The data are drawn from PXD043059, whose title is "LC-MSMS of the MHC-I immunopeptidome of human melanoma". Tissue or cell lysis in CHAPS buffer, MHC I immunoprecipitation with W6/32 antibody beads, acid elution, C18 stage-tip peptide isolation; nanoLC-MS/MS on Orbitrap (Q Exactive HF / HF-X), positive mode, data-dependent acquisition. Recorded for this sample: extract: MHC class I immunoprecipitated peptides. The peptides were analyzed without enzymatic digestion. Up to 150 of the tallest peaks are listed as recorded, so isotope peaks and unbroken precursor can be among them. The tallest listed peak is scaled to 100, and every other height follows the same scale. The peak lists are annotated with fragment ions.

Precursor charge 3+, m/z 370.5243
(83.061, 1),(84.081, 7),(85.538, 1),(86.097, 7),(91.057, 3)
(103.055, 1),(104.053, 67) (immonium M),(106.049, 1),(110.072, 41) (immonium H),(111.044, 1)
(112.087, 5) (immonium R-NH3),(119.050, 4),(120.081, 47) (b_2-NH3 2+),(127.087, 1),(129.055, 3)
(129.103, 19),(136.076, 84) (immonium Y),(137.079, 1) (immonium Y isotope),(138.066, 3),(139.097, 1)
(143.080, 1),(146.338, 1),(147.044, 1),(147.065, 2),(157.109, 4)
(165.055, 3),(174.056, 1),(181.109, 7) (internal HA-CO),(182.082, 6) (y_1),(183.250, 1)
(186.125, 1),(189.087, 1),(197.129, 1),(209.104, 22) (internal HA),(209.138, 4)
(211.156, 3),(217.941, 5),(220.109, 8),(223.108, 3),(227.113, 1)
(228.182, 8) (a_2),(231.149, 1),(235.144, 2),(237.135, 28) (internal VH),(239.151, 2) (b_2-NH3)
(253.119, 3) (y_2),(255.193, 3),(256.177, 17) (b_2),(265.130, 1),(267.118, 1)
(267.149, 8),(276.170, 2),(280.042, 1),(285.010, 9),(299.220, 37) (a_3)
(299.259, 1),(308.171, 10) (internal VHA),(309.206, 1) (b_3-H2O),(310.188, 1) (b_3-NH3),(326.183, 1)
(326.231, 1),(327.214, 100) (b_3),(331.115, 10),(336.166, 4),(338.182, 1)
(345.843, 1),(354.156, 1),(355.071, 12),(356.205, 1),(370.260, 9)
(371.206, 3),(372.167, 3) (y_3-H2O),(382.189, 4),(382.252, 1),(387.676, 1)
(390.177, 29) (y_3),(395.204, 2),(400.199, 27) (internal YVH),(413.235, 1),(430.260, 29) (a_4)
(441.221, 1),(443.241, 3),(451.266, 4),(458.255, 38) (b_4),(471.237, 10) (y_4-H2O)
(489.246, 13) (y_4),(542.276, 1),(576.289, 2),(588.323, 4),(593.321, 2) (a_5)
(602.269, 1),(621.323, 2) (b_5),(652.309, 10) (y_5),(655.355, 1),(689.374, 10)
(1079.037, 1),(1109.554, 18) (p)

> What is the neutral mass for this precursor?
Result 1108.551 Da; calc: (m/z − 1.00728) × 3.

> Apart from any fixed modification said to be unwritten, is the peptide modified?
No, nothing to report.

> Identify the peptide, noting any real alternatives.
RVAMYVHAY [99%]

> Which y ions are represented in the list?
y1, y2, y3, y4 and y5.

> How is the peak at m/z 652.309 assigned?
m/z 652.309 is assigned as y_5, that is, the last 5 residues (YVHAY), charge 1+.

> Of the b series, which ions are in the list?
b2, b3, b4 and b5.

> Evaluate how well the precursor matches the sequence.
The calculated m/z is 370.5235, so the error is +2.1 ppm.